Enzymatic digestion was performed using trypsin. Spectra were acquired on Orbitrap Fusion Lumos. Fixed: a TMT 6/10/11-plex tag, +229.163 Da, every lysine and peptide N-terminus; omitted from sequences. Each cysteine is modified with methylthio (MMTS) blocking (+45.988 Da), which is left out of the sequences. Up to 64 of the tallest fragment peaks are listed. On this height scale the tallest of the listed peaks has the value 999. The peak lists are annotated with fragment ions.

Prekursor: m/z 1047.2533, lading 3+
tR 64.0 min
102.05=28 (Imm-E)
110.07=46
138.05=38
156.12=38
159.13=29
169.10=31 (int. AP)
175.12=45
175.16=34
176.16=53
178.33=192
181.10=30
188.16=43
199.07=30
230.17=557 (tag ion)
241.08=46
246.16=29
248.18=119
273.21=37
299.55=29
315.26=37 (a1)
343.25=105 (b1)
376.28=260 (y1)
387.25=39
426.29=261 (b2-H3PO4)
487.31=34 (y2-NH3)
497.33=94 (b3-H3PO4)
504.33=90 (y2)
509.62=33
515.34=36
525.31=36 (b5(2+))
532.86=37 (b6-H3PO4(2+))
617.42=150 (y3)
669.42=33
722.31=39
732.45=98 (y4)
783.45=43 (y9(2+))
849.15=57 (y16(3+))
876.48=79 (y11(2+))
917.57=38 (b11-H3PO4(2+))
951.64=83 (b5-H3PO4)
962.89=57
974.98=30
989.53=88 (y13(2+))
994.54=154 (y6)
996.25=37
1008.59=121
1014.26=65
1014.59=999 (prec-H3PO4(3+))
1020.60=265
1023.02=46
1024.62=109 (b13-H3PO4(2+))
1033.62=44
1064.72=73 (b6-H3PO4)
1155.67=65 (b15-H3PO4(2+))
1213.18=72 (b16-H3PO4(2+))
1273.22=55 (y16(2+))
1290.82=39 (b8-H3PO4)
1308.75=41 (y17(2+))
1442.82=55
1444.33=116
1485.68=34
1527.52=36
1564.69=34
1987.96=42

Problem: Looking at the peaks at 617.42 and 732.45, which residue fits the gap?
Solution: The residue mass of aspartate (D) is 115.03, which matches the gap of 115.03.

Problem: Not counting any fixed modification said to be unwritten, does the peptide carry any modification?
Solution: Yes. The peptide carries the following: phosphorylation on T2.

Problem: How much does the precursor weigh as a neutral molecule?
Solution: 3138.738 Da; that is (m/z − 1.00728) times 3.

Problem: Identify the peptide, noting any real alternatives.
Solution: LT[+79.9663]APKIPEGEKVDFDDIQK (secure, 99%)